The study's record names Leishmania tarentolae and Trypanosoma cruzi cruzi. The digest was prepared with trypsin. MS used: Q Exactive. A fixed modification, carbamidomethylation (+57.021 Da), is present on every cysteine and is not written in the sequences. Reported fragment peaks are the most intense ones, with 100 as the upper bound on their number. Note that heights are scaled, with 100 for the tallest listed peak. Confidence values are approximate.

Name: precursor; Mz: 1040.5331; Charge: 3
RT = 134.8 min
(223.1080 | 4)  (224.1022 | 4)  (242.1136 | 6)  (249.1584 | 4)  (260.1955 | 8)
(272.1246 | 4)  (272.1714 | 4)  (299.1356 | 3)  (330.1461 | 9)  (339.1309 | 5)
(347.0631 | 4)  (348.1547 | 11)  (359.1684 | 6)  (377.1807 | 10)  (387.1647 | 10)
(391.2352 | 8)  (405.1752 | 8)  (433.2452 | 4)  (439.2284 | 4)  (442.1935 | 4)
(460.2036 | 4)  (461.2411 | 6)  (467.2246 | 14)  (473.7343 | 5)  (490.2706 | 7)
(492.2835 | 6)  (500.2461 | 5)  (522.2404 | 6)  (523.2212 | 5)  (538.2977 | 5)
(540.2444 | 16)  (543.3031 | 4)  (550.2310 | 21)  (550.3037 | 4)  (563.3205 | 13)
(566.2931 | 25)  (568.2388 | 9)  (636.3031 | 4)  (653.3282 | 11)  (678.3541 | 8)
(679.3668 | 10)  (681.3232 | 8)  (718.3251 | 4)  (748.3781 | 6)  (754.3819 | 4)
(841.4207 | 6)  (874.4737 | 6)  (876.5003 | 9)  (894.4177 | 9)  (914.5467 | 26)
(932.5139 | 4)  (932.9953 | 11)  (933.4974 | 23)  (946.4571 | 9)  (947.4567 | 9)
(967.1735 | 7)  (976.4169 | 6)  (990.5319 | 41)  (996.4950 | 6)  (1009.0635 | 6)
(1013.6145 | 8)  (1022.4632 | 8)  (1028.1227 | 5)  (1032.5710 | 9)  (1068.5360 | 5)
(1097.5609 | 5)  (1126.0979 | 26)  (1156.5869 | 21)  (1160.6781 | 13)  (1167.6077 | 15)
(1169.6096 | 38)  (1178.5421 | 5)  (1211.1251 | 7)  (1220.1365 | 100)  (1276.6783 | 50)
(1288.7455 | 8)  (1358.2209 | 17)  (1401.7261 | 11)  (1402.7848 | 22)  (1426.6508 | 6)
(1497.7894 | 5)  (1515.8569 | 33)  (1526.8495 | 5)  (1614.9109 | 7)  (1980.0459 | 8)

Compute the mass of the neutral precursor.
3118.577 Da, the result of (m/z minus 1.00728) times 3.

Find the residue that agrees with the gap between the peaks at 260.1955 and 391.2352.
The match is methionine (M): gap 131.0397, residue mass 131.0405.

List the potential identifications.
YGPSYITSGDVPLSTFGRAPIVYDATMLK
How sure: 0.99
Other candidates: none found

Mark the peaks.
y23++ 1220.1365, y24++ 1276.6783, y18++ 990.5319, y22++ 1169.6096, y21++ 1126.0979, y17-NH3++ 933.4974, b5-H2O 550.2310, y25++ 1358.2209, a5 540.2444, y5 563.3205, a6 653.3282, y26++ 1401.7261, y17-H2O++ 932.9953, int. PSY 348.1547, b4-H2O 387.1647, a4 377.1807, int. PSY-H2O 330.1461, b5 568.2388, b4 405.1752, y3 391.2352, y2 260.1955, y6 678.3541, b6 681.3232, y18 1980.0459, y23-H2O++ 1211.1251, y4 492.2835, int. GPS 242.1136, int. PSYI 461.2411, y7 841.4207, y20++ 1097.5609, int. GDV 272.1246, int. GPS-H2O 224.1022

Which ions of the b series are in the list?
b4, b5 and b6.

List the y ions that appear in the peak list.
y2, y3, y4, y5, y6, y7, y18, y20, y21, y22, y23, y24, y25 and y26.

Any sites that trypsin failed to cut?
Yes, 1: after R18.